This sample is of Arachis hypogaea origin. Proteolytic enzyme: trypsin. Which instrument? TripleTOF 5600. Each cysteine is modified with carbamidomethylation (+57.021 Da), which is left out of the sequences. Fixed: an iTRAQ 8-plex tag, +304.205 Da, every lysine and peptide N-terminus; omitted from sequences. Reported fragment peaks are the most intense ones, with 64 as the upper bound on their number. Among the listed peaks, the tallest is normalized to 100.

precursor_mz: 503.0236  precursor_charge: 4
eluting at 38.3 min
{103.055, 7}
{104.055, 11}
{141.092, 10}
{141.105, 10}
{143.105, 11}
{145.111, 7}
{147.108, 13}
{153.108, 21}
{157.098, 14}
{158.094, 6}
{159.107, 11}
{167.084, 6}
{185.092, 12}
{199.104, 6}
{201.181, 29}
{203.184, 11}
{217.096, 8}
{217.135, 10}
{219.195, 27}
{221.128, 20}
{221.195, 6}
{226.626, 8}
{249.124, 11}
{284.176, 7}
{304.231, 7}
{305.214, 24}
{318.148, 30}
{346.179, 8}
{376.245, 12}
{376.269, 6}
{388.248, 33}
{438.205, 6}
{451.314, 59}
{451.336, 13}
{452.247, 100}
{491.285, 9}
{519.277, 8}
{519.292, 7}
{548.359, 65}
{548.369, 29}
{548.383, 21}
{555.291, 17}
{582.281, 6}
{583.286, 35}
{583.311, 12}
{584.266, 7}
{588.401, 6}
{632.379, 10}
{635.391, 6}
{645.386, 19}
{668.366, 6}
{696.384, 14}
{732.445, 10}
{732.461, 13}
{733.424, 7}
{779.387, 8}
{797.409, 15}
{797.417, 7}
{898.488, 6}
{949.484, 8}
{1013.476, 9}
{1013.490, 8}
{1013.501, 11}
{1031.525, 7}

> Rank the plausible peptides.
M[Oxidation]MLTFSVFPSPK
How sure: 95%

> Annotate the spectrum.
451.314 y1
548.369 y2
635.391 y3
732.461 y4
452.247 b1
583.286 b2
696.384 b3
797.417 b4
1031.525 b6
519.292 b2-CH4SO
733.424 b4-CH4SO
1013.501 b6-H2O
555.291 a2
668.366 a3
346.179 int MLT
104.055 immonium M
305.214 tag ion

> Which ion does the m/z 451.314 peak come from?
m/z 451.314 is labelled y1, which refers to the last residue (K), charge 1+.

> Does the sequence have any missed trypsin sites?
Zero.

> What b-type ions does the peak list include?
b1, b2, b3, b4 and b6.